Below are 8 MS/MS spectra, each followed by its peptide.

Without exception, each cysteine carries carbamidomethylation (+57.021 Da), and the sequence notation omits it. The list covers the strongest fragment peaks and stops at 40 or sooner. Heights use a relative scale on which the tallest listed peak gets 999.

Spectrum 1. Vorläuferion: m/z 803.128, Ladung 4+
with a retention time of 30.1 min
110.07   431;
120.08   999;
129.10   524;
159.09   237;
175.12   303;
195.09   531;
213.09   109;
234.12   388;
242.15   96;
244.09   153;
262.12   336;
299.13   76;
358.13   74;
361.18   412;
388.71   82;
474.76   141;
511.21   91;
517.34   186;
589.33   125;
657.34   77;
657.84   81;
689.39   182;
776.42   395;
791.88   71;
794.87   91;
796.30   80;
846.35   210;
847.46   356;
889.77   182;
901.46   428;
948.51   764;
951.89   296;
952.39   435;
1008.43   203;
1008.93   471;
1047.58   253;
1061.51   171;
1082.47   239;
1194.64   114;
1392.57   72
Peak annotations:
175.12  y1
517.34  y4
689.39  y6
776.42  y7
388.71  y7²⁺
847.46  y8
948.51  y9
474.76  y9²⁺
1047.58  y10
1194.64  y11
195.09  b2
1392.57  b12
951.89  b17²⁺
1008.43  b18²⁺
213.09  internal PD
242.15  internal QL
244.09  internal DQ
299.13  internal PSN
511.21  internal PSNPD
110.07  Imm-H
120.08  Imm-F
159.09  Imm-W
952.39  b17²⁺ M+1
1008.93  b18²⁺ M+1
Possible identities:
1. GHGDSVDQLCWHPSNPDLFVTASGDKTIR | 90%
Calculated mass: 3208.4996 Da
Matched intensity: 67%
Species: Homo sapiens
Residues whose order the peaks leave open: G1-H2, G3-H12, P13-D17, G24-D25, K26-I28

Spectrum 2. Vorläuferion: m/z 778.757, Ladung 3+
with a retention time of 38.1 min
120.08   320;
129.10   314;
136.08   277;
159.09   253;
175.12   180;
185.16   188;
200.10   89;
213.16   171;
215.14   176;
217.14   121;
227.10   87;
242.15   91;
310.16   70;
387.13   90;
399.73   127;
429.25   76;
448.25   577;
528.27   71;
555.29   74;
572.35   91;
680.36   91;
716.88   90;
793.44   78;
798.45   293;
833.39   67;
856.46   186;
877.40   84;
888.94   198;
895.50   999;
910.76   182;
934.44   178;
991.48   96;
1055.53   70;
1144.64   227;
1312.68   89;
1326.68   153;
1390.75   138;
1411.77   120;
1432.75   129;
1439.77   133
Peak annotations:
175.12  y1
572.35  y5
798.45  y7
399.73  y7²⁺
895.50  y8
448.25  y8²⁺
1055.53  b8
528.27  b8²⁺
1326.68  b11
1439.77  b12
215.14  a2
1411.77  a12
227.10  internal PE
242.15  internal QL
159.09  Imm-W
Possible identities:
1. ELWLDRNQLSALPPELGNLR | 90%
Calculated mass: 2333.2492 Da
Matched intensity: 49%
Species: Homo sapiens
Residues whose order the peaks leave open: E1-Q8, L9-A11, P14-E15, L16-L19

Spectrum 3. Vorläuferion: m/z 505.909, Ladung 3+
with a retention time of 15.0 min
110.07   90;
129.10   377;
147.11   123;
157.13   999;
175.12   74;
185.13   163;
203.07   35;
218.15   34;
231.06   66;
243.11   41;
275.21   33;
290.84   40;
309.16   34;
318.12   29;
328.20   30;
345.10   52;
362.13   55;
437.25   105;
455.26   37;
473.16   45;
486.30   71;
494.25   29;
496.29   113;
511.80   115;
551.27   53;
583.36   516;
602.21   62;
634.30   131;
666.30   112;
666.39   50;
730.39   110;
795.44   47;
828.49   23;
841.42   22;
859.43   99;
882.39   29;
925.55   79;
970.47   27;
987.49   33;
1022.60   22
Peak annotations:
147.11  y1
275.21  y2
486.30  y4
583.36  y5
730.39  y6
859.43  y7
987.49  y8
494.25  y8²⁺
551.27  y9²⁺
666.30  y11²⁺
185.13  b2
129.10  y1-H2O
666.39  y6-CH4SO
795.44  y7-CH4SO
841.42  y7-H2O
970.47  y8-NH3
634.30  y11-CH4SO²⁺
157.13  a2
203.07  internal DD-CO
231.06  internal DD
243.11  internal NQ
309.16  internal PPN
345.10  internal DDN
437.25  internal PPNK
473.16  internal DDNQ
Possible identities:
1. AIDDNQEM[+15.9949]PPNKK | 99%
Calculated mass: 1514.7035 Da
Matched intensity: 80%
Species: Homo sapiens
Residues whose order the peaks leave open: A1-I2, P10-N11

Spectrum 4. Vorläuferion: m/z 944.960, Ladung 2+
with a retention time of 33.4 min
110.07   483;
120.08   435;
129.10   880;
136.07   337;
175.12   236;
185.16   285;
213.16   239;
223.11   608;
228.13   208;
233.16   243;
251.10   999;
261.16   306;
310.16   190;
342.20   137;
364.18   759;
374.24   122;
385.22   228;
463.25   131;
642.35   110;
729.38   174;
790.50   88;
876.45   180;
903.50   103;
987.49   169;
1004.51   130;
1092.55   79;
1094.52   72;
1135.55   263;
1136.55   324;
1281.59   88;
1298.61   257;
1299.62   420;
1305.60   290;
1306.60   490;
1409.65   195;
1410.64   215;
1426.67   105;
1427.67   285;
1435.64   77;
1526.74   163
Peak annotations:
385.22  y3
642.35  y6
729.38  y7
876.45  y8
1004.51  y9
1135.55  y10
1298.61  y11
1426.67  y12
251.10  b2
364.18  b3
463.25  b4
129.10  y1-H2O
987.49  y9-NH3
1281.59  y11-NH3
1409.65  y12-NH3
223.11  a2
185.16  internal LV-CO
213.16  internal LV
228.13  internal VQ
110.07  Imm-H
120.08  Imm-F
136.07  Imm-Y
1136.55  y10 M+1
1410.64  y12-NH3 M+1
Possible identities:
1. SYLVQYMQFSGSLHTK | 99%
Calculated mass: 1887.9189 Da
Matched intensity: 70%
Species: Homo sapiens
Residues whose order the peaks leave open: S1-Y2, G11-L13, H14-K16

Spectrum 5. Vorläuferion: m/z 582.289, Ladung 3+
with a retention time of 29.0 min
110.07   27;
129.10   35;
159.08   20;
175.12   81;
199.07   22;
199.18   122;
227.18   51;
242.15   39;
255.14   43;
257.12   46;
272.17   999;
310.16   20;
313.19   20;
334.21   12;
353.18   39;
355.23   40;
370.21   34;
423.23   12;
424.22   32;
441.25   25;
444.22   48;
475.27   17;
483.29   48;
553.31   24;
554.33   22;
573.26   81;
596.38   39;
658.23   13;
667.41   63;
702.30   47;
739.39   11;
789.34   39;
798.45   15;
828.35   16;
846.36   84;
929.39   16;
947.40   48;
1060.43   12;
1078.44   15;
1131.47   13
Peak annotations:
175.12  y1
272.17  y2
444.22  y4
573.26  y5
702.30  y6
789.34  y7
846.36  y8
947.40  y9
1078.44  y10
227.18  b2
355.23  b3
483.29  b4
596.38  b5
667.41  b6
798.45  b7
255.14  y2-NH3
828.35  y8-H2O
929.39  y9-H2O
1060.43  y10-H2O
1131.47  y11-H2O
199.18  a2
159.08  internal TG
242.15  internal LQ
257.12  internal QQ
313.19  internal QLA
370.21  internal LQQ
441.25  internal QQLA
Possible identities:
1. LLQQLAMTGSEEGDPR | 99%
Calculated mass: 1743.8461 Da
Matched intensity: 88%
Species: Homo sapiens
Residues whose order the peaks leave open: G13-D14

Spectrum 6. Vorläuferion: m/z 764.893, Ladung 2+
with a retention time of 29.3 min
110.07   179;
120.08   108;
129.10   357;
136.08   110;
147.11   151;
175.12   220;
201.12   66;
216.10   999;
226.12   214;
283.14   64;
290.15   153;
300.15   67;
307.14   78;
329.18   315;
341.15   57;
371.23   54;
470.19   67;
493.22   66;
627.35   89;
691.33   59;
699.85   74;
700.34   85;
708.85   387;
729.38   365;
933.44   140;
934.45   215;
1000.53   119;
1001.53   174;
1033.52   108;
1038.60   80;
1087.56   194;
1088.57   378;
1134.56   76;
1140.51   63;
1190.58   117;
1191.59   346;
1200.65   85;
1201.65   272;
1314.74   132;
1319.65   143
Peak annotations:
175.12  y1
290.15  y2
933.44  y8
1190.58  y11
699.85  y13-NH3²⁺
Possible identities:
1. IPQGTVGQVMLDDR | 90%
Calculated mass: 1527.7715 Da
Matched intensity: 10%
Species: Homo sapiens
Residues whose order the peaks leave open: I1-Q3, G4-V6, G7-D12

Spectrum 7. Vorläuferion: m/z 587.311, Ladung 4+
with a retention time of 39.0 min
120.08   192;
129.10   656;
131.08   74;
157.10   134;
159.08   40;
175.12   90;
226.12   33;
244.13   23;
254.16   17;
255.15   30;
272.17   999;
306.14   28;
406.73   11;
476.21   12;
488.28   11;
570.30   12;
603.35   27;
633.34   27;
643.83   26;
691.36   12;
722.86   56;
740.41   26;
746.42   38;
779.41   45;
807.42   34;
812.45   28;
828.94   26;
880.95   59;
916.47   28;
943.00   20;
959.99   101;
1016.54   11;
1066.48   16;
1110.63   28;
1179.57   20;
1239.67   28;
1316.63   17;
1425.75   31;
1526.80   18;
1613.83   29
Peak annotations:
175.12  y1
272.17  y2
633.34  y5
746.42  y6
943.00  y15²⁺
1016.54  y16²⁺
157.10  b2
244.13  b3
254.16  y2-H2O
255.15  y2-NH3
226.12  b3-H2O
129.10  a2
131.08  internal SA-CO
159.08  internal SA
306.14  internal SAF
120.08  Imm-F
Possible identities:
1. GVSAFSTWEKELHKIVFDPR | 90%
Calculated mass: 2345.2168 Da
Matched intensity: 77%
Residues whose order the peaks leave open: G1-V2, S6-K14, V16-D18

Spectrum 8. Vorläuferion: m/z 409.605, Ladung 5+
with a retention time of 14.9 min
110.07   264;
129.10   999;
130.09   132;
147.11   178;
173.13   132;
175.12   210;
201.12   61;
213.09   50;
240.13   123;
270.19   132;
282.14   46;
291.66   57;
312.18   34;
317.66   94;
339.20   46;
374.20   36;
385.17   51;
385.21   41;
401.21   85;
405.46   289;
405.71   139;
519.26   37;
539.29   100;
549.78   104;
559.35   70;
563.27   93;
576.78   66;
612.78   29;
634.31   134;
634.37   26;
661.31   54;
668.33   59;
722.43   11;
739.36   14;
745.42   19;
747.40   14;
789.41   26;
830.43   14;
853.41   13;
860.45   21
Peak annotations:
175.12  y1
312.18  y2
563.27  y5
282.14  y5²⁺
634.31  y6
317.66  y6²⁺
747.40  y7
374.20  y7²⁺
110.07  Imm-H
Possible identities:
1. QSKDHAATTAGAASLAGGHHR | 90%
Calculated mass: 2042.9994 Da
Matched intensity: 23%
Species: Homo sapiens
Residues whose order the peaks leave open: Q1-S14, G17-H19

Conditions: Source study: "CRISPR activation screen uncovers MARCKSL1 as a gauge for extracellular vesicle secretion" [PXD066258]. Source organism: Homo sapiens. For digestion, trypsin was used. Ions fragmented via HCD.